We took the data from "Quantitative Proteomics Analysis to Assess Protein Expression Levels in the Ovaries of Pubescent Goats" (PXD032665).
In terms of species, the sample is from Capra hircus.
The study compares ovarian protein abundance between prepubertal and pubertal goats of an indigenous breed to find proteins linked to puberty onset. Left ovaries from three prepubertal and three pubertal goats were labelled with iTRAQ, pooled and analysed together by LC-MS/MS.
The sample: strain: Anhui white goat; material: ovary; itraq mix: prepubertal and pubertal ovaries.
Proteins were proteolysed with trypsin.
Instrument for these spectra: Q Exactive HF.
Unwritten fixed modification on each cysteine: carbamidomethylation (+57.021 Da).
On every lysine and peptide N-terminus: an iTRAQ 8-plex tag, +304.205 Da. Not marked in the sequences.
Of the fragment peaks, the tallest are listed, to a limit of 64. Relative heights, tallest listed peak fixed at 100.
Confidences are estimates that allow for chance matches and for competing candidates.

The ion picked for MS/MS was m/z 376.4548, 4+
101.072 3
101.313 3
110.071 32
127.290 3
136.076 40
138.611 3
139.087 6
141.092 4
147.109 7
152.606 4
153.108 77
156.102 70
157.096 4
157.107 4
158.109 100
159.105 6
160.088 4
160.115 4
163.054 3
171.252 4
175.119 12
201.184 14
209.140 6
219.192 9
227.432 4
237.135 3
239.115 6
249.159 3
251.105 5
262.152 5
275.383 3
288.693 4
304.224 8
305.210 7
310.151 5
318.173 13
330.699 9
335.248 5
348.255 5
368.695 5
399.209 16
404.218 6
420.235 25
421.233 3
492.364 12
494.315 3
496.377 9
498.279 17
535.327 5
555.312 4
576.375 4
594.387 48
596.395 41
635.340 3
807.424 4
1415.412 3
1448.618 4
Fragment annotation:
175.12  y1
262.15  y2
399.21  y3
498.28  y4
635.34  y5
318.17  y5++
368.70  y6++
807.42  y7
404.22  y7++
420.24  b1
157.11  y1-H2O
555.31  a2
310.15  int(ATH)
110.07  immonium H
136.08  immonium Y
Ranking: {"DYLATHVHSR": "near certain"}
Matched intensity: 26% | Backbone bonds with an ion: 8 of 9 | Source protein: Torsin-4A (TOR4A, A0A452E3F8) | Position in protein: 166-175 | Taxon: Capra hircus | Observed mass: 1501.790 Da